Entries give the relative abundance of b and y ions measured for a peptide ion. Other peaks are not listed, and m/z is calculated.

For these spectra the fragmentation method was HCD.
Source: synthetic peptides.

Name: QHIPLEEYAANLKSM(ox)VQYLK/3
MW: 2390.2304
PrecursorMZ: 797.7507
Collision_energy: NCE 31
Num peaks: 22
147.113 173 y1
260.197 115 y2
266.125 533 b2
379.209 681 b3
423.260 81 y3
551.319 67 y4
691.379 26 y12++
772.911 24 y13++
797.915 261 b14++
837.432 31 y14++
847.431 38 b7
884.455 204 y7
901.953 76 y15++
958.495 73 y16++
1007.022 999 y17++
1010.494 30 b8
1012.550 162 y8
1063.564 181 y18++
1125.634 31 y9
1239.677 116 y10
1310.714 70 y11
1379.695 25 b12

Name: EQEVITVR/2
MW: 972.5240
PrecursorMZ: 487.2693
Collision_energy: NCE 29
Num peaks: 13
175.119 154 y1
244.663 19 y4++
258.108 103 b2
274.187 96 y2
294.197 6 y5++
375.235 713 y3
387.151 47 b3
422.748 4 y7++
486.219 10 b4
488.319 999 y4
587.388 454 y5
716.430 741 y6
844.489 12 y7

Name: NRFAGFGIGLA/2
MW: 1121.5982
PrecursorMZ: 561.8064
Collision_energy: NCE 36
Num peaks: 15
203.139 111 y2
260.160 27 y3
271.151 40 b2
373.245 5 y4
375.688 52 b7++
418.220 44 b3
432.230 11 b8++
460.741 9 b9++
489.257 33 b4
546.278 84 b5
693.347 106 b6
750.368 873 b7
863.452 142 b8
920.474 999 b9
1033.558 6 b10

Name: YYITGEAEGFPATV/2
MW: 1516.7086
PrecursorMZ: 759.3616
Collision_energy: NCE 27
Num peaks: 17
118.086 38 y1
219.134 638 y2
290.171 50 y3
327.134 518 b2
387.224 999 y4
440.218 100 b3
534.292 51 y5
541.266 100 b4
598.287 23 b5
727.330 100 b6
791.393 27 y8
798.367 76 b7
927.409 75 b8
984.431 218 b9
1078.505 27 y11
1131.499 367 b10
1299.589 72 b12

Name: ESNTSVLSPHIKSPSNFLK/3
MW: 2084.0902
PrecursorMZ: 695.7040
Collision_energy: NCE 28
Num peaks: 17
147.113 157 y1
217.082 146 b2
260.197 67 y2
331.125 90 b3
432.173 97 b4
585.835 220 y10++
634.362 511 y11++
647.344 63 b12++
677.878 559 y12++
705.393 100 y6
734.420 999 y13++
783.954 479 y14++
792.425 127 y7
827.470 654 y15++
877.994 251 y16++
920.520 161 y8
935.015 118 y17++

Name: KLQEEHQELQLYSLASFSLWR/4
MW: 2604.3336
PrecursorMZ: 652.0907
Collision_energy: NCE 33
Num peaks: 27
175.119 109 y1
354.695 21 y5++
361.198 142 y2
421.882 22 b10+++
447.227 29 b7++
474.282 169 y3
511.749 137 b8++
542.942 100 b13+++
561.314 541 y4
568.291 254 b9++
628.330 31 b5
632.320 999 b10++
633.327 257 b16+++
688.862 750 b11++
708.383 396 y5
765.389 53 b6
770.394 202 b12++
795.415 758 y6
813.910 328 b13++
866.452 521 y7
870.452 50 b14++
893.448 31 b7
905.970 50 b15++
1022.490 27 b8
1066.568 126 y9
1135.574 76 b9
1263.633 35 b10

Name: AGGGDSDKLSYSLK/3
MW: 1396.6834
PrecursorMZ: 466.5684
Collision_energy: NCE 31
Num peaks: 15
129.066 193 b2
147.113 228 y1
186.087 23 b3
260.197 79 y2
347.229 73 y3
510.292 44 y4
520.785 112 y9++
578.298 99 y10++
597.324 137 y5
606.809 127 y11++
635.320 471 y12++
663.830 999 y13++
710.408 104 y6
838.503 43 y7
1040.562 21 y9

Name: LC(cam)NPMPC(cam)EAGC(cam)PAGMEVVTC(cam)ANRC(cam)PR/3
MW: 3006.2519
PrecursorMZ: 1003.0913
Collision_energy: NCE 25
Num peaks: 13
274.122 270 b2
388.165 233 b3
485.218 128 b4
616.258 179 b5
775.355 39 y13++
859.400 91 y15++
939.416 66 y16++
967.926 137 y17++
1067.966 60 y19++
1147.981 34 y20++
1196.508 999 y21++
1310.554 256 y23++
1367.576 71 y24++

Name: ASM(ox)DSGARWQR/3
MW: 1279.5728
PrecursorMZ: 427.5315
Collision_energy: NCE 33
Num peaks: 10
159.076 105 b2
175.119 327 y1
303.178 31 y2
323.183 15 y4++
387.212 96 y6++
430.728 999 y7++
488.241 980 y8++
489.257 132 y3
561.759 445 y9++
605.275 386 y10++

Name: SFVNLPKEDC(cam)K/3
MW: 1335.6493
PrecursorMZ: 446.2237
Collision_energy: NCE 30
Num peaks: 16
147.113 92 y1
235.108 254 b2
307.143 483 y2
334.176 6 b3
340.158 7 y5++
388.684 219 y6++
422.170 52 y3
445.226 122 y7++
502.247 209 y8++
551.213 103 y4
551.782 526 y9++
625.316 99 y10++
679.308 78 y5
776.361 999 y6
889.445 128 y7
1003.488 90 y8